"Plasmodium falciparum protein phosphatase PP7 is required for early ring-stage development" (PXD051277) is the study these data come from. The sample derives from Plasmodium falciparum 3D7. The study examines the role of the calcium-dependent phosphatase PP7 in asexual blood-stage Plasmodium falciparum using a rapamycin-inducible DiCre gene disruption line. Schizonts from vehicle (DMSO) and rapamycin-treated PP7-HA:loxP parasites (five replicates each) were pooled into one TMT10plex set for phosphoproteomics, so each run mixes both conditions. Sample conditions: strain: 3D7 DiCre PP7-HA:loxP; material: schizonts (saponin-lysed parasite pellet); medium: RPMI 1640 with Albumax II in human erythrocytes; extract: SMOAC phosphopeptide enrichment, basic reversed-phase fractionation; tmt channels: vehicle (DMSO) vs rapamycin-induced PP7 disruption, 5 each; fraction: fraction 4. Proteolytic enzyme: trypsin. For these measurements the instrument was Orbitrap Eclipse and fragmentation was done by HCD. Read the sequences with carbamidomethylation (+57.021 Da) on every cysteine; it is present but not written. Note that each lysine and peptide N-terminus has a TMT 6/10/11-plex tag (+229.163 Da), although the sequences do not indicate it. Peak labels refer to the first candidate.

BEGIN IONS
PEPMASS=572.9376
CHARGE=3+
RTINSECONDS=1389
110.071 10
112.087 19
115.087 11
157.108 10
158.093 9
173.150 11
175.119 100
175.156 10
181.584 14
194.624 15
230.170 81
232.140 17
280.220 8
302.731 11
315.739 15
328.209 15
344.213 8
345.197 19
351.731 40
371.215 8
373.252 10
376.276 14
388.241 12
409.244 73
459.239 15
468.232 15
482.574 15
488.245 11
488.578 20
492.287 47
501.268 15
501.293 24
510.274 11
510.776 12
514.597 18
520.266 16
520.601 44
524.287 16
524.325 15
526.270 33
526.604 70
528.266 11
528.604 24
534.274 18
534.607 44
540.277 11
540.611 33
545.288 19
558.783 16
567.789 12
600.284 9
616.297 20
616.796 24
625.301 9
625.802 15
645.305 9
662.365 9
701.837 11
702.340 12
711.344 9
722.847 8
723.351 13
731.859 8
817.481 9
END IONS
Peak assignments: 112.087 immonium R-17 | 157.108 y(1)-18 | 158.093 y(1)-17 | 175.119 y(1) | 194.624 y(3)^2+ | 230.170 whole tag | 351.731 b(2)^2+ | 371.215 y(3)-17 | 388.241 y(3) | 409.244 b(3)^2+ | 501.268 b(5)-98^2+ | 540.277 precursor-98^3+ | 558.783 b(6)-98^2+ | 600.284 y(5)-18 | 616.297 b(7)-98^2+ | 616.796 b(7)-98^2+ 13C | 817.481 b(3)
Best hit: KDDS[+79.9663]DDDGRR
Posterior probability: 0.99
Modified residues: phosphorylation on S4 | Elemental formula: C59[13C]8H112N19[15N]2O29P | Theoretical neutral mass: 1715.7882 Da | Matched intensity: 36% | Bond coverage: 4 of 9 | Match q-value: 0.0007 | Protein match: Splicing factor U2AF small subunit, putative (PF3D7_1119300, Q8IIH4) | Measured neutral mass: 1715.791 Da